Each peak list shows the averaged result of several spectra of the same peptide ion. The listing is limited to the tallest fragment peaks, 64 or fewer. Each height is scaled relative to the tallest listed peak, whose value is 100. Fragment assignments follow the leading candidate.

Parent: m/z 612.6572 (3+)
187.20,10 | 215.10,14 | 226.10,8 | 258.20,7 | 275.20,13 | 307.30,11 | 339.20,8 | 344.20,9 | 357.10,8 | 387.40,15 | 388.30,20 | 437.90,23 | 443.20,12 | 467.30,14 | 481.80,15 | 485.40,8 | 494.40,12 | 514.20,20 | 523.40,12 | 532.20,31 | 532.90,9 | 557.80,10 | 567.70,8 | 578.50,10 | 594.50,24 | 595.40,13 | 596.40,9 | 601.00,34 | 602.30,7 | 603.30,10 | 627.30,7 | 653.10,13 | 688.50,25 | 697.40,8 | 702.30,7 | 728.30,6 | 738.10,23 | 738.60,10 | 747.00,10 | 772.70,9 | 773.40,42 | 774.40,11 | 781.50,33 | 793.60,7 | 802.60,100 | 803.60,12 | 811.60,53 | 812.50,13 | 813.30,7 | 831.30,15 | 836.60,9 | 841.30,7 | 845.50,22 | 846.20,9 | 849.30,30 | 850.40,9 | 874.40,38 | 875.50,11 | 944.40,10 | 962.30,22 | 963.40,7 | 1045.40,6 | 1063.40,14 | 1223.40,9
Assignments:
802.60 y14-H2O²⁺
811.60 y14²⁺
773.40 y6
874.40 y7
601.00 b6
781.50 b14²⁺
532.20 b10²⁺
849.30 b8
437.90 y7²⁺
962.30 b9
845.50 b15²⁺
514.20 b5
388.30 y3
481.80 b9²⁺
387.40 y6²⁺
831.30 b8-H2O
215.10 b2
1063.40 b10
275.20 y2
443.20 b4
494.40 y8²⁺
523.40 b10-H2O²⁺
774.40 y6+i
875.50 y7+i
307.30 y5²⁺
187.20 a2
603.30 b11-H2O²⁺
944.40 b9-H2O
747.00 y13²⁺
1223.40 b11
344.20 b3
850.40 b8+i
697.40 y12²⁺
567.70 y9²⁺
963.40 b9+i
702.30 b7
1045.40 b10-H2O
Suggested sequence: TLEVASTFLTC[Carbamidomethyl]PQIQK 99%
Modified residues: carbamidomethylation on C11
Matched intensity: 71%
Stretches of unproven order: T1-L2, P12-Q13

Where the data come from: The origin of the sample is Gallus gallus. Precursor fragmentation: CID. MS2 resolution: low (0.5 m/z tolerance).